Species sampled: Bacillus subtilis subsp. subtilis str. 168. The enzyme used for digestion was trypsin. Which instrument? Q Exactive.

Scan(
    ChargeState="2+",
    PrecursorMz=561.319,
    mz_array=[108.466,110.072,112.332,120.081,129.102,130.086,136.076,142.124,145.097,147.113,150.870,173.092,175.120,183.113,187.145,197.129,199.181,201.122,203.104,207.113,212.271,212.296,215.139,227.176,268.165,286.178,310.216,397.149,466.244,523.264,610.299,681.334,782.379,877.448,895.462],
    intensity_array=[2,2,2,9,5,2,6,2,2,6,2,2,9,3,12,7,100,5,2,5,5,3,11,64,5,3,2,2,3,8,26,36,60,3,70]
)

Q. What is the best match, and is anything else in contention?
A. LIITASGGSFR 99%

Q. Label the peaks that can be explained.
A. immonium F 120.081, TA-CO internal 145.097, TA internal 173.092, y1 175.120, IT-CO internal 187.145, IT-H2O internal 197.129, a2 199.181, IT internal 215.139, b2 227.176, ITA-H2O internal 268.165, ITA internal 286.178, y4 466.244, y5 523.264, y6 610.299, y7 681.334, y8 782.379, y9-H2O 877.448, y9 895.462

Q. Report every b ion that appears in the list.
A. b2.

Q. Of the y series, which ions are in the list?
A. y1, y4, y5, y6, y7, y8 and y9.

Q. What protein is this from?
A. 1-deoxy-D-xylulose 5-phosphate reductoisomerase (dxr, O31753), residues 169 to 179.